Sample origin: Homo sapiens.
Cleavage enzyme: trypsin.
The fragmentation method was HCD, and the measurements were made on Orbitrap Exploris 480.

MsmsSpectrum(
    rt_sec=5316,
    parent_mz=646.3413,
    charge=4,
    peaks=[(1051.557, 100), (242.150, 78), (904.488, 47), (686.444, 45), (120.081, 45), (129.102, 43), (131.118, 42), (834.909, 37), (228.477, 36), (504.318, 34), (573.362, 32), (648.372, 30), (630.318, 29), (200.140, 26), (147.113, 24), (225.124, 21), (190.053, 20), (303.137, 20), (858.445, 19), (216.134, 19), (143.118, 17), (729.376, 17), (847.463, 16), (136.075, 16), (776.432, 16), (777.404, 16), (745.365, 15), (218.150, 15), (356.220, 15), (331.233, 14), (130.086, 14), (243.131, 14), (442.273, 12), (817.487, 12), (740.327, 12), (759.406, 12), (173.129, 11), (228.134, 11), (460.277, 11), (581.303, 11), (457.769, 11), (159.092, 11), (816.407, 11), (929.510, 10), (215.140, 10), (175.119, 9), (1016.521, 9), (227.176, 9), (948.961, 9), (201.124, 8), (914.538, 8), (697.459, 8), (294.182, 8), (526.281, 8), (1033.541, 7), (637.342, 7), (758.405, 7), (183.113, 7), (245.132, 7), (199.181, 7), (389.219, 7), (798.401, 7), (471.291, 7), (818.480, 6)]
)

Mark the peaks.
147.113,y1 +K
218.150,y2 +A
331.233,y3 +L
460.277,y4 +E
573.362,y5 +L
686.444,y6 +L
817.487,y7 +M
914.538,y8 +P
457.769,y8++
630.318,b6
729.376,b7 +V
816.407,b8 +S
929.510,b9 +I
1016.521,b10 +S
777.404,b14++
834.909,b15++ +D
948.961,b17++ +PM
129.102,y1-H2O
130.086,y1-NH3
200.140,y2-H2O
201.124,y2-NH3
442.273,y4-H2O
798.401,b8-H2O
637.342,b12-H2O++
356.220,int(LLE)
120.081,Imm-F

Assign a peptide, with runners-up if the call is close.
KGLSEDVSISKFFDDPMLLELAK
Chance of being right: 99%

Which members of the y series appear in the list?
y1, y2, y3, y4, y5, y6, y7 and y8.

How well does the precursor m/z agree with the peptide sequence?
Theory gives m/z 646.3410; the error is then +0.4 ppm.